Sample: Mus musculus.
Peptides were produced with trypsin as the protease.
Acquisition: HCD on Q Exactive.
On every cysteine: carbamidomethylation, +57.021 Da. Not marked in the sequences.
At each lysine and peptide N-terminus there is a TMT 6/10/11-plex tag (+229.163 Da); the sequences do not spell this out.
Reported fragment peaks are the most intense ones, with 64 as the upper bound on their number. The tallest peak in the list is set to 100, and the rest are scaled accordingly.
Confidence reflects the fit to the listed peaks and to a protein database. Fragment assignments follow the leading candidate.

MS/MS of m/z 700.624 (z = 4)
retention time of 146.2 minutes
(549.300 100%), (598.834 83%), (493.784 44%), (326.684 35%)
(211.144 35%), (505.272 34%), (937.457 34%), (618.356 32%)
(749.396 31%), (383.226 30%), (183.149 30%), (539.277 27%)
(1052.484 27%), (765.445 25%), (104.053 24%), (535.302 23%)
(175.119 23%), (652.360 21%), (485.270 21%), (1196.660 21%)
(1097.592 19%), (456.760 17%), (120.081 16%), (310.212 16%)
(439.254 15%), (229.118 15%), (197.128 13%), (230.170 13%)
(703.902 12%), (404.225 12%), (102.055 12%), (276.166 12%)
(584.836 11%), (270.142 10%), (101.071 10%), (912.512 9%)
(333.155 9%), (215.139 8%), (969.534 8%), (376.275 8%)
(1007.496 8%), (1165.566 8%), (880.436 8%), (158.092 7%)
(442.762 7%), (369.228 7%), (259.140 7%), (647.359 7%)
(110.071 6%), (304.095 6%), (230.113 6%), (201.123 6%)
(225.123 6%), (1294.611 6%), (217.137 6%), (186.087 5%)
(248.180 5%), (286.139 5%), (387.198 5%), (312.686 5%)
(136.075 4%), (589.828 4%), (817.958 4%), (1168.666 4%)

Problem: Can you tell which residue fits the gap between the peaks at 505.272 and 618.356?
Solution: The gap amounts to 113.084; the matching residue is leucine or isoleucine (L/I) at residue mass 113.084.

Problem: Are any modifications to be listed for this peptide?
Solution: No, none to report.

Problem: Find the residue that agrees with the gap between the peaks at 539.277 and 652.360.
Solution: The two peaks differ by 113.083; this matches leucine or isoleucine (L/I), residue mass 113.084.

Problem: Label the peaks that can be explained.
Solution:
101.071: Q immonium
102.055: E immonium
104.053: M immonium
110.071: H immonium
120.081: F immonium
158.092: y1-NH3
175.119: y1
183.149: int PL-CO
186.087: int GQ
197.128: int VP
201.123: int VE-CO
211.144: int PL
215.139: int LT
229.118: int VE
230.113: int TQ
230.170: tag ion
259.140: y2-NH3
270.142: b3++
276.166: y2
286.139: int IDG
304.095: int DGM
310.212: int VPL
326.684: b4++
333.155: int FGQ
383.226: b5++
387.198: y3-NH3
404.225: y3
439.254: int PLVE
456.760: b6++
485.270: b7++
505.272: y4
539.277: b3
549.300: b8++
589.828: b9-H2O++
598.834: b9++
618.356: y5
647.359: b10++
652.360: b4
703.902: b11++
749.396: y6
765.445: b5
817.958: b13++
880.436: y7
912.512: b6
937.457: y8
969.534: b7
1052.484: y9
1097.592: b8
1165.566: y10
1168.666: a9
1196.660: b9
1294.611: y11

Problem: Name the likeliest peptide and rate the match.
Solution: {"DGHLLFGQVPLVEIDGMMLTQTR": "confident"}

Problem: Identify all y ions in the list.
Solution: y1, y2, y3, y4, y5, y6, y7, y8, y9, y10 and y11.

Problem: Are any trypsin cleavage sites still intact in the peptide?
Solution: No missed cleavages.

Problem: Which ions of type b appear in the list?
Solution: b3, b4, b5, b6, b7, b8, b9, b10, b11 and b13.

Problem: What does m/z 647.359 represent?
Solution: m/z 647.359 = b10++; the first 10 residues (DGHLLFGQVP), charge 2+.